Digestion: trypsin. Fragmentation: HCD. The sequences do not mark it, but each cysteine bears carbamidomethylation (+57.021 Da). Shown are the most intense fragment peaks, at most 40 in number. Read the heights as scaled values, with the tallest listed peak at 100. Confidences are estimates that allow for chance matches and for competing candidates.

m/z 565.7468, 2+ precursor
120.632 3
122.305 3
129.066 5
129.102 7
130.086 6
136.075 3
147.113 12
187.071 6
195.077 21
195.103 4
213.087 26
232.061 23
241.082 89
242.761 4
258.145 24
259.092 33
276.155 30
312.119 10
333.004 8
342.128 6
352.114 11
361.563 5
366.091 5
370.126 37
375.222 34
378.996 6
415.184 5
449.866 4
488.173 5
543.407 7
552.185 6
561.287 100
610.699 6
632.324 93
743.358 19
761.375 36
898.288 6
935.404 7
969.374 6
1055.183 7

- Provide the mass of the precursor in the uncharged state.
  Taking the proton mass 1.00728 off the m/z and then multiplying by 2 gives 1129.479 Da.

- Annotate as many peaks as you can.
  129.066,internal-AG
129.102,y1-H2O+
130.086,y1-NH3+
147.113,y1+
187.071,internal-GE
213.087,a2+
241.082,b2+
258.145,y2-H2O+
259.092,internal-EE
276.155,y2+
342.128,a3+
352.114,b3-H2O+
370.126,b3+
375.222,y3+
415.184,internal-GEVE
561.287,y5+
632.324,y6+
743.358,y7-H2O+

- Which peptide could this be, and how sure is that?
  #1 [Gln->pyro-Glu]-QEEEAGEVEK [0.99]

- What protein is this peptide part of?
  Protein FAM221B (FAM221B, A6H8Z2), residues 172 to 181.